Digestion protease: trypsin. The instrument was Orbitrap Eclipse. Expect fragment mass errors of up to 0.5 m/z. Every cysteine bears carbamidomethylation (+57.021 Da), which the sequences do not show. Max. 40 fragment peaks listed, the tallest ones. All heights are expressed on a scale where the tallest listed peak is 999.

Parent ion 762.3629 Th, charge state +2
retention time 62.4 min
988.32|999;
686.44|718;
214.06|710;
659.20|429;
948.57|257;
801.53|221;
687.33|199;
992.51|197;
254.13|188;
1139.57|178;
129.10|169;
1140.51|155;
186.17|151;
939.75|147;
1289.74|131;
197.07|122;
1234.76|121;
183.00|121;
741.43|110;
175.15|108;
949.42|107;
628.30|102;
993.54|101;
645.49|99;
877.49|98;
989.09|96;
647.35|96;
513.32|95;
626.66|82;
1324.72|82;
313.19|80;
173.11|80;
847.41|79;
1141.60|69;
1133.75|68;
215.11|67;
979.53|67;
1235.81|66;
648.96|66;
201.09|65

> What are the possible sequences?
1. VTALFDDDQALCR (confidence 99%)

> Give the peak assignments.
173.11	a(2)
175.15	y(1)
201.09	b(2)
254.13	b(3)-H2O
647.35	y(5) or b(6)
877.49	y(7) or b(8)
992.51	y(8)
993.54	y(8) isotope
1139.57	y(9)
1140.51	y(9) isotope

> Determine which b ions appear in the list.
b2.